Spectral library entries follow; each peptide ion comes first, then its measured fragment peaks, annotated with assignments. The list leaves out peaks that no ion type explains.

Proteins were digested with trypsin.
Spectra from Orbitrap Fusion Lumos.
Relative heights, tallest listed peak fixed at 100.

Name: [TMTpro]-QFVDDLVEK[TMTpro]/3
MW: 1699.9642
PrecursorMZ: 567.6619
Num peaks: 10
305.21 7 intact tag
330.13 7 internal VDD
433.27 33 b1
451.32 44 y1
552.35 7 a2
562.35 13 y2-H2O
679.43 29 y3
794.44 9 b4
909.46 100 b5
1022.55 17 b6
Confidence: 0.99

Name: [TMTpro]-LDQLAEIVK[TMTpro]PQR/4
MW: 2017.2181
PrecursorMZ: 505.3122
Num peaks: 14
175.12 10 y1
305.21 25 intact tag
383.20 12 y3-NH3
400.23 22 y3
416.77 27 y4²⁺
418.30 30 b1
466.30 27 y5²⁺
522.85 26 y6²⁺
533.33 55 b2
587.37 65 y7²⁺
622.89 89 y8²⁺
661.38 100 b3
679.43 28 y9²⁺
774.47 14 b4
Confidence: 0.99

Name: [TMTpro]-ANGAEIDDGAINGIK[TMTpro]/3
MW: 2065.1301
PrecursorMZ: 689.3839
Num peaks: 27
229.12 4 internal ID
231.06 4 internal DD
285.16 6 internal ING
288.08 9 internal DDG
305.21 4 intact tag
344.15 5 internal IDD
359.12 4 internal DDGA
376.25 7 b1
401.17 6 internal IDDG
451.32 70 y1
490.29 7 b2
547.32 16 b3
564.40 15 y2
618.35 36 b4
621.43 35 y3
718.44 13 y4-NH3
730.37 4 b5-NH3
735.47 44 y4
747.40 100 b5
831.52 6 y5-NH3
848.55 9 y5
860.48 17 b6
975.51 7 b7
1090.53 7 b8
1147.55 11 b9
1190.59 6 a10
1218.59 22 b10
Confidence: 0.99